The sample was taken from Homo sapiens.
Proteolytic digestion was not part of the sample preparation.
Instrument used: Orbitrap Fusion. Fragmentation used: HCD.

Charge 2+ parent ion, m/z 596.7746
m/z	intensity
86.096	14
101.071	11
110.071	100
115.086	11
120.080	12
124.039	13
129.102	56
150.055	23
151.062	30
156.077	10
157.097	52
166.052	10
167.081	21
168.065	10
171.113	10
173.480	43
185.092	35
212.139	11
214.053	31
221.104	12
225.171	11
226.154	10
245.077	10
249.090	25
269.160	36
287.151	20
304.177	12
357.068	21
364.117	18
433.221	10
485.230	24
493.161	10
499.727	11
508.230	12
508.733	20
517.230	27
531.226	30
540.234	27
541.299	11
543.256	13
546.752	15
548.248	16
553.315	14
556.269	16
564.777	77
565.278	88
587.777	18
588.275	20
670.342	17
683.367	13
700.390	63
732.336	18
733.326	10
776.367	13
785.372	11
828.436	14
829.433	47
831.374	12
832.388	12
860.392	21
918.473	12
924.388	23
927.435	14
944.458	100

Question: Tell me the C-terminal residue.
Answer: It is leucine or isoleucine (L/I).

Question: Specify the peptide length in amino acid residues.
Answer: It has 9 residues.

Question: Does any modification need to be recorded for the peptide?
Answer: Yes, it has oxidation on M2.

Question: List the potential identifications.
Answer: TM[Oxidation]DEFRQHL
Probability correct: 0.99

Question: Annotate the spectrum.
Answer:
y2 269.16
y4 553.32
y5 700.39
y6 829.43
y7 944.46
b2 249.09
b3 364.12
b4 493.16
b7 924.39
b8²⁺ 531.23
y5-NH3 683.37
y7-NH3 927.44
b2-CH4SO 185.09
b7-CH4SO 860.39
precursor-CH4SO²⁺ 564.78
int(EFR) 433.22
int(DEFR) 548.25
imm. L/I 86.10
imm. Q 101.07
imm. H 110.07
imm. F 120.08
precursor-CH4SO²⁺ 13C 565.28

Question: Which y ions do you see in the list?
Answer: y2, y4, y5, y6 and y7.